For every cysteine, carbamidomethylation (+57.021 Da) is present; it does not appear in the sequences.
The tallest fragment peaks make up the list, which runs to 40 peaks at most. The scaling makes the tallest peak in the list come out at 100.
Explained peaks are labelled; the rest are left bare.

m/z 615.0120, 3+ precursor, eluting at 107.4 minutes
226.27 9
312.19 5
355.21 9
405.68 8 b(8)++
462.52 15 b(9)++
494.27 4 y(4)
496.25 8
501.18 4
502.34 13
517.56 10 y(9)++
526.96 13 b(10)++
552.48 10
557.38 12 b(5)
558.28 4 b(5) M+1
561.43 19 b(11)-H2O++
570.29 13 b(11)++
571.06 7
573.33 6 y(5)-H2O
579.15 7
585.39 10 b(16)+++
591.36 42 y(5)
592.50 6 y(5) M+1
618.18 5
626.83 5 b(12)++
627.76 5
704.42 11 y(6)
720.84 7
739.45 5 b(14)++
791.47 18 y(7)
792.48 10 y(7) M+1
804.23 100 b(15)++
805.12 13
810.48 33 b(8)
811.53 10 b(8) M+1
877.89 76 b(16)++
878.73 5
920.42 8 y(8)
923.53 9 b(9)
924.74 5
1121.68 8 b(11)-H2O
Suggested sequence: DLKSIPGVIESLPKEFA
Reliability: very strong
Modifications: none | Chemical formula: C85H139N19O26 | Bond coverage: 10 of 16 | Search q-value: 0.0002 | From protein: NADP-dependent 3-hydroxy acid dehydrogenase (SPAC521.03, Q9P7B4) | Observed mass: 1842.014 Da | Residues whose order the peaks leave open: D1-I5, P6-V8

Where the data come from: The sample was taken from Schizosaccharomyces pombe OY26. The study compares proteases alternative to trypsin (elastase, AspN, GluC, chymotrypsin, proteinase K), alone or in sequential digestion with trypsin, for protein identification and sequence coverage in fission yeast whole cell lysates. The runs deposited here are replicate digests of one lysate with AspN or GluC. Sample conditions: strain: oy26; material: whole cell lysate; extract: in-gel digest with AspN. Digestion: Asp-N. MS2 spectra: CID, acquired on LTQ Orbitrap Elite. Fragment m/z values are accurate only to about 0.5.